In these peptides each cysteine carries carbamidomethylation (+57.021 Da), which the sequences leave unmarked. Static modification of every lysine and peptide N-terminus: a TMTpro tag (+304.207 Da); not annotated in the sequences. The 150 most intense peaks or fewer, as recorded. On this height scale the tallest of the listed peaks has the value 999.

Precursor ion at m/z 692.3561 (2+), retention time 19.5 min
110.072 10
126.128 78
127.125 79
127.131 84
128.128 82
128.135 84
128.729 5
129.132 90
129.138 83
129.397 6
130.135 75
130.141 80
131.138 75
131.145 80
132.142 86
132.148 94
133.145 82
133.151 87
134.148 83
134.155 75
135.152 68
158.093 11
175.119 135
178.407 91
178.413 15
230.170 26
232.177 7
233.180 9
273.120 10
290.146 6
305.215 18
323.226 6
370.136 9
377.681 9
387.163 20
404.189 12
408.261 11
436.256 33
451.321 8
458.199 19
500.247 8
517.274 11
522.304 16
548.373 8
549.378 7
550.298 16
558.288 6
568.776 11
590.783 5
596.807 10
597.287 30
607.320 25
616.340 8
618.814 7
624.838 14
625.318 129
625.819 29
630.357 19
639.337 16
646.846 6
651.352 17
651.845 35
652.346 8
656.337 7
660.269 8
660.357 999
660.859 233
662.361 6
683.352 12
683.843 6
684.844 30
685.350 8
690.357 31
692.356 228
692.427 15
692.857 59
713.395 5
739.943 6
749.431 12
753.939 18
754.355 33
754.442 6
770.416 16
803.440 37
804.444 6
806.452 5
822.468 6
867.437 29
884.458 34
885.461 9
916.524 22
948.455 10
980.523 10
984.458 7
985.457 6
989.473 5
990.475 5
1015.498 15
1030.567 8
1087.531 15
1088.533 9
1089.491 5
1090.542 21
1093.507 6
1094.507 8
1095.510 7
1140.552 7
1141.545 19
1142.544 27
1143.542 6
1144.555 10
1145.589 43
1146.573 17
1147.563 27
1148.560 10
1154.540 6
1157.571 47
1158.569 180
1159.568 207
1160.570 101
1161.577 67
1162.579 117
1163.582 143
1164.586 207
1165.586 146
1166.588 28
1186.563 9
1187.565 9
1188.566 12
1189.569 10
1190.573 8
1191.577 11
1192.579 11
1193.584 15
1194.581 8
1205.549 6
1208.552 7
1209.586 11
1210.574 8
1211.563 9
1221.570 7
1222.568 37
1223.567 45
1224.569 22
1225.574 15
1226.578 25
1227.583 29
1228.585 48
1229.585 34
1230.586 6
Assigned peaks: 175.119 y1 | 290.146 y2 | 404.189 y3 | 517.274 y4 | 630.357 y5 | 948.455 y8 | 436.256 b1 | 550.298 b2 | 607.320 b3 | 754.355 b4 | 867.437 b5 | 980.523 b6 | 1209.586 b8 | 158.093 y1-NH3 | 273.120 y2-NH3 | 387.163 y3-NH3 | 500.247 y4-NH3 | 713.395 y6-CH4SO | 770.416 y7-CH4SO | 884.458 y8-CH4SO | 690.357 b4-CH4SO | 803.440 b5-CH4SO | 916.524 b6-CH4SO | 1030.567 b7-CH4SO | 1145.589 b8-CH4SO | 1191.577 b8-H2O | 408.261 a1 | 522.304 a2 | 660.357 parent-CH4SO 2+ | 683.352 parent-H2O 2+ | 683.843 parent-NH3 2+ | 692.356 parent 2+ | 305.215 whole tag | 126.128 tag reporter | 127.125 tag reporter | 127.131 tag reporter | 128.128 tag reporter | 128.135 tag reporter | 129.132 tag reporter | 129.138 tag reporter | 130.135 tag reporter | 130.141 tag reporter | 131.138 tag reporter | 131.145 tag reporter | 132.142 tag reporter | 132.148 tag reporter | 133.145 tag reporter | 133.151 tag reporter | 134.148 tag reporter | 134.155 tag reporter | 135.152 tag reporter | 660.859 parent-CH4SO 2+ isotope | 692.857 parent 2+ isotope | 804.444 b5-CH4SO isotope | 885.461 y8-CH4SO isotope | 1192.579 b8-H2O isotope | 1193.584 b8-H2O 2nd isotope | 1194.581 b8-H2O 3rd isotope
Peptide: MNGM[Oxidation]LLNDR (prob. 0.90)
PTMs: oxidation on M4
Chemical formula: C50[13C]7H99N15[15N]2O18S2
Share of listed intensity explained: 60%
Bonds covered: 8 of 8
Measured neutral mass: 1382.698 Da
Order taken from the database: none

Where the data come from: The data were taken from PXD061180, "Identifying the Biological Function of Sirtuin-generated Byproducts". The sample material stems from Homo sapiens. Conditions of this sample: strain: HCT116; material: cell lysate; extract: soluble fraction after 48-58 °C heat gradient; multiplexed treatments: water control, O-acetyl-ADP-ribose, ADP-ribose, nicotinamide, NAD, AMP (1 mM each). Enzyme used for proteolysis: trypsin. Fragmentation was carried out by HCD, with Orbitrap Fusion Lumos as the instrument.